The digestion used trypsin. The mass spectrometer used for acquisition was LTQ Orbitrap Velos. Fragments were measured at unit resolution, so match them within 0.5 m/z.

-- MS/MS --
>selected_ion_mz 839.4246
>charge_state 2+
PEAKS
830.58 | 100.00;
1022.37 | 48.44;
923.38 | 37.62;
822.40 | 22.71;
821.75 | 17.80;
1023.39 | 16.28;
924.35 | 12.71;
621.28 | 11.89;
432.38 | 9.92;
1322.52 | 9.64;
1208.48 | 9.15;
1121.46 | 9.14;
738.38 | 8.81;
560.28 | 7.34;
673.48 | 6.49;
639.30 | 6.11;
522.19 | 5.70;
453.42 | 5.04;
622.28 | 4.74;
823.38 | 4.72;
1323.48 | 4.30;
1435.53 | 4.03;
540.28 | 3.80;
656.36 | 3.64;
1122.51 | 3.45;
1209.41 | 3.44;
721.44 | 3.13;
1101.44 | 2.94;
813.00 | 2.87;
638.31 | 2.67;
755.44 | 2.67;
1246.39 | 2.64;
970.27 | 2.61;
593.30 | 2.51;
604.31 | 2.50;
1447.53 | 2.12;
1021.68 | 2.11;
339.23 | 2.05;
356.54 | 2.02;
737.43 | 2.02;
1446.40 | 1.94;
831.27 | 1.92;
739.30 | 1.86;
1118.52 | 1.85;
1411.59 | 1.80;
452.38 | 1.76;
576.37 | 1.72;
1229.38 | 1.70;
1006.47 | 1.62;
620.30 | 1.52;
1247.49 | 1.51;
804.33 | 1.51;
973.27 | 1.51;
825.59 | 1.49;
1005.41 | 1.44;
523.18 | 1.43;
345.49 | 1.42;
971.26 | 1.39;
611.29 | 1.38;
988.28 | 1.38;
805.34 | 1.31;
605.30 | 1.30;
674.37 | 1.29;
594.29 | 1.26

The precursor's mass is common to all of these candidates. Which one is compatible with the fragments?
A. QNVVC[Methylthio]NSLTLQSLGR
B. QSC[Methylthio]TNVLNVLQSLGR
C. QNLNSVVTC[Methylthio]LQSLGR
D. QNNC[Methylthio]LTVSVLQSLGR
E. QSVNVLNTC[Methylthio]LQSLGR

C

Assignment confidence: 0.99
Ion assignments:
432.38 y4
560.28 y5
673.48 y6
822.40 y7
923.38 y8
1022.37 y9
1121.46 y10
1208.48 y11
1322.52 y12
1435.53 y13
755.44 b7
1118.52 b10
1246.39 b11
339.23 b3-NH3
540.28 b5-NH3
638.31 b6-H2O
639.30 b6-NH3
737.43 b7-H2O
738.38 b7-NH3
1101.44 b10-NH3
830.58 p-H2O++
674.37 y6 iso1
739.30 b7-NH3 iso1
823.38 y7 iso1
924.35 y8 iso1
1023.39 y9 iso1
1122.51 y10 iso1
1209.41 y11 iso1
1247.49 b11 iso1
1323.48 y12 iso1